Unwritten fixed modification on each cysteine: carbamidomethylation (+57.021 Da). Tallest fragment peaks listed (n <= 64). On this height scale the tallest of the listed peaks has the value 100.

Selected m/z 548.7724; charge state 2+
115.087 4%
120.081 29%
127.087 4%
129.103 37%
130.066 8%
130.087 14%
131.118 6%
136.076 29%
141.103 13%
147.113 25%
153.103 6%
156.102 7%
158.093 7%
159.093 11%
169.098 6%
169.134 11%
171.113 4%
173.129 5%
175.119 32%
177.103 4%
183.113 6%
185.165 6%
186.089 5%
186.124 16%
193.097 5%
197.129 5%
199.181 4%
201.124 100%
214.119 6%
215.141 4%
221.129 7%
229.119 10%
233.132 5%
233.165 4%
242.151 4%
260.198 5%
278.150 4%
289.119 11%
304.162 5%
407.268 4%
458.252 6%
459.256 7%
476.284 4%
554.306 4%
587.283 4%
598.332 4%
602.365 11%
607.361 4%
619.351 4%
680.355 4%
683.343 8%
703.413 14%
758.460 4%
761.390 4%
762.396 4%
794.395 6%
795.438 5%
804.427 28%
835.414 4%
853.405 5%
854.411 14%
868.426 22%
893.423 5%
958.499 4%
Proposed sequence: DIGQEM(+15.99)FLK
Match confidence: 99%
Elemental formula: C48H77N11O16S
Theoretical neutral mass: 1095.5270 Da
Precursor mass error: +2.9 ppm
Bond coverage: 6 of 8
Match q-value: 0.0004
Protein match: Carboxylic ester hydrolase (A0A8R1WJB6)
Position in protein: 300-308
Neutral mass: 1095.530 Da
Order taken from the database: D1-I2, G3-Q4
Matched peaks: 147.113 (y1 +K), 260.198 (y2 +L), 407.268 (y3 +F), 554.306 (y4 +M(+15.99)), 683.343 (y5 +E), 868.426 (y7 +GQ), 229.119 (b2 +DI), 129.103 (y1-H2O), 130.087 (y1-NH3), 619.351 (y5-CH4SO), 804.427 (y7-CH4SO), 201.124 (a2), 120.081 (immonium F)

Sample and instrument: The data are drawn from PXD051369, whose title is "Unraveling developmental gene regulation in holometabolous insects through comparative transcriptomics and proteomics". The sample was prepared from Bombyx mori. Experimental condition: material: whole animal; time: pupa, day 3 post-pupation; stage: pupa. Digested with trypsin. How were the spectra acquired? On Orbitrap Exploris 480, using HCD.